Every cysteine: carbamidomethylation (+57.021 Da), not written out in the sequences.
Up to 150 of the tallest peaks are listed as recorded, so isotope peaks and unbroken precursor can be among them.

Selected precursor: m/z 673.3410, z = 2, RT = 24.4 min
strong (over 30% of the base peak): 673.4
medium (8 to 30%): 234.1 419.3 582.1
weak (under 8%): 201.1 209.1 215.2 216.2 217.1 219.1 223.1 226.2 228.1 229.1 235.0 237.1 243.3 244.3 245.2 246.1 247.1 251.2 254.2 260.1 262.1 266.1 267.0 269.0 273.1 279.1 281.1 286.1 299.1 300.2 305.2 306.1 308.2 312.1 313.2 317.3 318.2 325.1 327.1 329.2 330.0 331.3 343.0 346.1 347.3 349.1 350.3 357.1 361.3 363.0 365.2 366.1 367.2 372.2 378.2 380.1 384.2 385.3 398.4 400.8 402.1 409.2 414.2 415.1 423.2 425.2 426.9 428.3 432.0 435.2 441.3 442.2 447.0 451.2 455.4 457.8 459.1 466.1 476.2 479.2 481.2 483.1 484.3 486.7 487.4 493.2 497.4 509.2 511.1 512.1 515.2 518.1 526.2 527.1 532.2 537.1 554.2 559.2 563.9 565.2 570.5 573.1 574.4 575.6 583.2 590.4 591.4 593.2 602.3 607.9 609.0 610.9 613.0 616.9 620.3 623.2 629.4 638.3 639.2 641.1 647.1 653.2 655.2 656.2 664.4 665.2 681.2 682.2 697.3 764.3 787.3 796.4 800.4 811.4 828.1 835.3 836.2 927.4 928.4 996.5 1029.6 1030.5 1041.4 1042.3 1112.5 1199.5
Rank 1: MGQGHAVFVNASK (confidence 99%)
Modifications: none
Molecular formula: C58H92N18O17S
Theoretical neutral mass: 1344.6609 Da
Mass error: +4.9 ppm
Matched intensity: 22%
Bond coverage: 9 of 12
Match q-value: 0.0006
Observed mass: 1344.667 Da
Peak labels: y2+ (234.1) | b3-H2O+ (299.1) | y3+ (305.2) | b4-NH3+ (357.1) | y4+ (419.3) | b5-H2O+ (493.2) | b5+ (511.1) | b5+ 13C (512.1) | y5+ (518.1) | b6+ (582.1) | b6+ 13C (583.2) | y12++ (607.9) | p-H2O++ (664.4) | y6+ (665.2) | b7+ (681.2) | b7+ 13C (682.2) | y7+ (764.3) | b8+ (828.1) | y8+ (835.3) | y8+ 13C (836.2) | b9+ (927.4) | b9+ 13C (928.4) | b10+ (1041.4) | b11+ (1112.5) | b12+ (1199.5)

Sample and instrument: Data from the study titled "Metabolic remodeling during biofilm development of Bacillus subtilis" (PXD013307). In terms of species, the sample is from Bacillus subtilis subsp. subtilis NCIB 3610 = ATCC 6051 = DSM 10. Sample details: strain: NCIB 3610; material: pellicle biofilm cells; time: 28 h. Digestion: trypsin. MS2 fragmentation method: HCD. The fragment scans are low resolution (about ±0.5 m/z).